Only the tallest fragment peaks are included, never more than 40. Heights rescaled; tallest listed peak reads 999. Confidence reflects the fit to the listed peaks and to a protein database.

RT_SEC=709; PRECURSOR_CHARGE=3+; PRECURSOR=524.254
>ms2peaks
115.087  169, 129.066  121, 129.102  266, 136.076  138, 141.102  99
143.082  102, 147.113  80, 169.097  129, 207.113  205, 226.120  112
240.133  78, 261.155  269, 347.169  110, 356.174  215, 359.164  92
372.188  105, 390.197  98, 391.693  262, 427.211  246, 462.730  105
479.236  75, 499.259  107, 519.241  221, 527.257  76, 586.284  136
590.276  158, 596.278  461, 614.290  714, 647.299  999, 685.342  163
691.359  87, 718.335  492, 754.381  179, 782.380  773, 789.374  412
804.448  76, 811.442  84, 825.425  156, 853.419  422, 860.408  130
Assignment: DSRPASPAAAGAEENK (secure)
Modified residues: none
Calculated mass: 1569.7383 Da
Share of listed intensity explained: 89%
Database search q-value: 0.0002
From protein: Large ribosomal subunit protein uL4 (rplD, Q0RRS0)
Residues: 221-236
Organism: Frankia alni
Neutral mass: 1569.740 Da
Stretches of unproven order: D1-R3, P4-A5
Fragment annotation:
647.299  y6
782.380  b8
614.290  b6
718.335  y7
596.278  b6-H2O
853.419  b9
789.374  y8
261.155  y2
129.102  y1-H2O
391.693  b8++
427.211  b9++
519.241  y4
356.174  b7++
754.381  a8
115.087  AA-CO internal
590.276  y5
825.425  a9
860.408  y9
169.097  PA internal
129.066  AG internal
347.169  b7-H2O++
499.259  a5
372.188  y3-H2O
462.730  b10++
143.082  AA internal
141.102  PA-CO internal
390.197  y3
359.164  b3
147.113  y1
240.133  PAA internal
527.257  b5
479.236  y10++

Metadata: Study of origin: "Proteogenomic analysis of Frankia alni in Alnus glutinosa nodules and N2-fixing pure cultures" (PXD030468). The sample comes from Frankia alni. Sample conditions: strain: ACN14a. The proteins underwent trypsin digestion. Instrument | Q Exactive HF.